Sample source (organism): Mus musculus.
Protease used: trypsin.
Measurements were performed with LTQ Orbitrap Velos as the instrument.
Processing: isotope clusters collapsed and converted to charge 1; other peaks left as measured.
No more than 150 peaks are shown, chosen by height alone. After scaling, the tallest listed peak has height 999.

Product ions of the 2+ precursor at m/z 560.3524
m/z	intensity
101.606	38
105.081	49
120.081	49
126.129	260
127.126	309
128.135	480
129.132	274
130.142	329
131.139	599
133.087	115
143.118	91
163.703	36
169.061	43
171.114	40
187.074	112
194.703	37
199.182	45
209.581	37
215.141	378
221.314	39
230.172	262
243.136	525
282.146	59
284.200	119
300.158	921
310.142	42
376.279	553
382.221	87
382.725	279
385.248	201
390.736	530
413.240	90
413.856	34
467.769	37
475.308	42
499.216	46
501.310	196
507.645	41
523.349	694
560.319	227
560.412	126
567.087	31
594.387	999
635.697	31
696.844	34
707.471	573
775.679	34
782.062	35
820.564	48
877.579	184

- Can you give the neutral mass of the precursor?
  1118.690 Da [(m/z − 1.00728) × 2].

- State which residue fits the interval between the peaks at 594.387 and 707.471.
  gap=113.084; residue=leucine or isoleucine (L/I); residue mass=113.084

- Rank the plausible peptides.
  #1 LEGLLAFK[TMT6plex], 99%

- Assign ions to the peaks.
  imm(F) = 120.081, reporter = 126.129, reporter = 127.126, reporter = 128.135, reporter = 129.132, reporter = 130.142, reporter = 131.139, internal-GL-CO = 143.118, internal-EG-H2O = 169.061, internal-GL = 171.114, internal-EG = 187.074, a2 = 215.141, tag ion = 230.172, b2 = 243.136, b3-H2O = 282.146, internal-GLL = 284.200, b3 = 300.158, y1 = 376.279, a4 = 385.248, b4 = 413.240, y2 = 523.349, y3 = 594.387, y4 = 707.471, y5 = 820.564, y6 = 877.579

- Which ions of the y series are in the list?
  y1, y2, y3, y4, y5 and y6.

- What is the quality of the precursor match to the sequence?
  That is an error of 0.0 ppm, since the calculated m/z is 560.3524.